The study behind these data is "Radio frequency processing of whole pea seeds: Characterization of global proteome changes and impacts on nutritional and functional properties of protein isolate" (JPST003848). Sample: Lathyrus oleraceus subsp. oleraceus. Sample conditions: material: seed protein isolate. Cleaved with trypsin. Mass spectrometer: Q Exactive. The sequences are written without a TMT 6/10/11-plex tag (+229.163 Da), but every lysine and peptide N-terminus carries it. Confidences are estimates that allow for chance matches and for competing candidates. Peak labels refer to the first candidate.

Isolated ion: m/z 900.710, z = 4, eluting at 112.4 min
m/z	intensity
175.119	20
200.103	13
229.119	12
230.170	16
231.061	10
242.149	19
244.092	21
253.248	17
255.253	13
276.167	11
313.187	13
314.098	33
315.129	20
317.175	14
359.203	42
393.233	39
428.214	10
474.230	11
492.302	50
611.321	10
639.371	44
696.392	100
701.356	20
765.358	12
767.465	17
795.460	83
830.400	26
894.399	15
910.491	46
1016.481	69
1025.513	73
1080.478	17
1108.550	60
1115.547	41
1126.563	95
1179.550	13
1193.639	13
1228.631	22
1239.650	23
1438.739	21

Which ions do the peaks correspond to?
175.119 → y(1)+
200.103 → internal QA
229.119 → internal LD
230.170 → whole tag
231.061 → internal DD
242.149 → internal LQ
244.092 → internal EN
276.167 → y(2)+
313.187 → internal LQA
315.129 → internal DAGA
359.203 → y(3)-CH4SO+
393.233 → b(1)+
428.214 → internal QALD
474.230 → y(4)-CH4SO+
492.302 → b(2)+
639.371 → b(3)+
696.392 → b(4)+
701.356 → y(6)-CH4SO+
765.358 → y(6)+
767.465 → a(5)+
795.460 → b(5)+
830.400 → y(7)-CH4SO+
894.399 → y(7)+
910.491 → b(6)+
1016.481 → y(18)-NH3++
1025.513 → b(7)+
1080.478 → y(8)+
1108.550 → b(8)-H2O+
1115.547 → y(9)-CH4SO+
1126.563 → b(8)+
1179.550 → y(9)+
1228.631 → y(22)-H2O++
1239.650 → b(9)+
1438.739 → b(11)+

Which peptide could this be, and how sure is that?
  YVFGVDDTLQALDAGAVETLIVWENLDM[Oxidation]TR (99%)